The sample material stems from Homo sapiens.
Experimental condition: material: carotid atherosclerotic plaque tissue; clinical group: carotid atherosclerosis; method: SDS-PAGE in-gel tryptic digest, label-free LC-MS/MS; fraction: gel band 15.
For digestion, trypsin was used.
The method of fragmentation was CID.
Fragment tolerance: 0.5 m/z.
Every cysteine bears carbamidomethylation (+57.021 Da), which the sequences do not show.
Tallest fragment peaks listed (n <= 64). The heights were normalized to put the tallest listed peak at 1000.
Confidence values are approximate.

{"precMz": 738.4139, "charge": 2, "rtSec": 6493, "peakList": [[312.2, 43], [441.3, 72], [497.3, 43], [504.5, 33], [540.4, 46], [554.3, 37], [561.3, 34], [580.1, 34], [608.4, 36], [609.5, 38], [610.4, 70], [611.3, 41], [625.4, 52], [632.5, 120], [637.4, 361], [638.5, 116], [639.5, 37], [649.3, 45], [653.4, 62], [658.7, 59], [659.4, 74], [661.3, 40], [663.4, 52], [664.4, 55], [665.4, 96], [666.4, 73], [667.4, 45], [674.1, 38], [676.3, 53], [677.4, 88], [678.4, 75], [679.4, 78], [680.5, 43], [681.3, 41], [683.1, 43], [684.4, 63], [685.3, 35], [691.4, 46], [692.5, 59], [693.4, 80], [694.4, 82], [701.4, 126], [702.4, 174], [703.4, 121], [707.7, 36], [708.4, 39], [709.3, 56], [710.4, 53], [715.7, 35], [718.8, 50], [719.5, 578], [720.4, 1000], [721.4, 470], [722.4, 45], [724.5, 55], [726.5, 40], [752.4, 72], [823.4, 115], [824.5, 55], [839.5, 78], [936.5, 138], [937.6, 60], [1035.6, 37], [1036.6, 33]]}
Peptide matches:
- VLVEVLADPLDHR (confidence 99%)
Intensity explained: 22% | Cleavages seen: 5 of 12 | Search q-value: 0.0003 | Protein match: Triggering receptor expressed on myeloid cells 2 (TREM2, Q9NZC2) | Organism: Homo sapiens | Residues whose order the peaks leave open: V1-L2, V3-E4, V5-L6, P9-R13
Marked peaks: y5 = 637.4 | y6 = 752.4 | y7 = 823.4 | y9 = 1035.6 | y11^2 = 632.5 | b4 = 441.3 | b6 = 653.4 | b7 = 724.5 | b8 = 839.5 | a6 = 625.4 | y8 or b9 = 936.5 | y5 M+1 = 638.5 | y7 M+1 = 824.5